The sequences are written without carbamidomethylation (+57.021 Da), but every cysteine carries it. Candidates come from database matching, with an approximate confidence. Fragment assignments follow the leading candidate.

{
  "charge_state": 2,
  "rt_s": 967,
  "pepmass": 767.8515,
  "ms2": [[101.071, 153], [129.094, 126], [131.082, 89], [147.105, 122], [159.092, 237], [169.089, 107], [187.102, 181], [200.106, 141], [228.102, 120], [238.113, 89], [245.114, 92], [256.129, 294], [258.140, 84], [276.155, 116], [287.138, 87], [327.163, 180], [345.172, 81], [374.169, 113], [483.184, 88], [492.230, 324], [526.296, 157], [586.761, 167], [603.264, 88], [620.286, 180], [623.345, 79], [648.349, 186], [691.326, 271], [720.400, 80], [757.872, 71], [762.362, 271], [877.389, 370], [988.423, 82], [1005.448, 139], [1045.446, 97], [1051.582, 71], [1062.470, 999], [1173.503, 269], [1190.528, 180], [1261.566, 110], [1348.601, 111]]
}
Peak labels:
y2 276.155
y4 492.230
y5 620.286
y6 691.326
y7 762.362
y8 877.389
y9 1005.448
y10 1062.470
y11 1190.528
y12 1261.566
y13 1348.601
y5-NH3 603.264
y9-NH3 988.423
y10-NH3 1045.446
y11-NH3 1173.503
y11-H2O^2 586.761
b3-H2O 256.129
b4-H2O 327.163
internal-SAQ 287.138
internal-SSAQ 374.169
immonium Q 101.071
Peptide: VSSAQGQDAAQSEEK [0.99]
Formula: C60H99N19O28; Monoisotopic mass: 1533.6907 Da; Mass error: -1.5 ppm; Share of listed intensity explained: 68%; Bond coverage: 11 of 14; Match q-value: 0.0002; From protein: Cornulin (CRNN, Q9UBG3); Species: Homo sapiens; Termini: one end was not made by the enzyme; Residues the ladder does not order: V1-S2, S12-E13, E14-K15

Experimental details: Species: Homo sapiens. The sample: material: saliva. The digest was prepared with trypsin. The data come from Q Exactive.